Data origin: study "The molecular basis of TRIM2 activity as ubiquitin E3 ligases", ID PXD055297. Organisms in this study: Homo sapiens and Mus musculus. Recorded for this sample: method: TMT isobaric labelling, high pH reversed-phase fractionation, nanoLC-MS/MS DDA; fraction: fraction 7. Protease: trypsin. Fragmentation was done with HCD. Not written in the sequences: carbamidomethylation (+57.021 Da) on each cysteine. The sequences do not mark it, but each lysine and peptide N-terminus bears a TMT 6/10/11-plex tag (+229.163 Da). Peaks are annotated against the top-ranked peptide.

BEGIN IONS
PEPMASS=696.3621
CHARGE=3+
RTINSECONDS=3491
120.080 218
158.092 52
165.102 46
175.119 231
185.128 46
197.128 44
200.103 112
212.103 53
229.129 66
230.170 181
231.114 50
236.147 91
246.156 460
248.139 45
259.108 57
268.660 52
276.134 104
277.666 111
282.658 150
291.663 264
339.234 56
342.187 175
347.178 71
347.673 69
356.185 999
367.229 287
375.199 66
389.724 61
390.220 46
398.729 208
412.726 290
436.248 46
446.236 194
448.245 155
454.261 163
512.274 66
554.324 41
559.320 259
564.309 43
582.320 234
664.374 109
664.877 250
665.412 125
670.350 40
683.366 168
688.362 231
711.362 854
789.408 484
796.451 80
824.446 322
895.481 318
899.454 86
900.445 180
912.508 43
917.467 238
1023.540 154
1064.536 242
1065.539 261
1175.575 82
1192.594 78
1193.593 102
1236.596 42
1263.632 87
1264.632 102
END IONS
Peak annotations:
ion	m/z
y1 +R	175.119
y2 +A	246.156
y3 +E	375.199
y4 +A	446.236
y5 +L	559.320
y6 +E	688.362
y7 +T	789.408
y8 +Q	917.467
y9 +F	1064.536
y10 +Q	1192.594
y11 +A	1263.632
b1 +H	367.229
b2 +S	454.261
b3 +Q	582.320
b3^2+	291.663
b4 +E	711.362
b4^2+	356.185
b5 +I	824.446
b5^2+	412.726
b6 +A	895.481
b6^2+	448.245
b7 +Q	1023.540
b7^2+	512.274
y1-NH3	158.092
y2-NH3	229.129
y6-H2O	670.350
y8-H2O	899.454
y8-NH3	900.445
y10-NH3	1175.575
b2-H2O	436.248
b3-H2O	564.309
b3-H2O^2+	282.658
b4-H2O^2+	347.178
b4-NH3^2+	347.673
a1	339.234
a3	554.324
a4	683.366
a5	796.451
int(IA)	185.128
int(AQ)	200.103
int(QF-CO)	248.139
int(QF)	276.134
imm(F)	120.080
cleaved tag	230.170
y9 13C	1065.539
y10 13C	1193.593
y11 13C	1264.632
Candidate sequences:
1. HSQEIAQFQTELAEAR, near certain
Theoretical neutral mass: 2086.0646 Da
Precursor error: -0.1 ppm
Cleavages seen: 15 of 15
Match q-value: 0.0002
From protein: Golgin subfamily A member 3 (Golga3, P55937)
Location: 1243-1258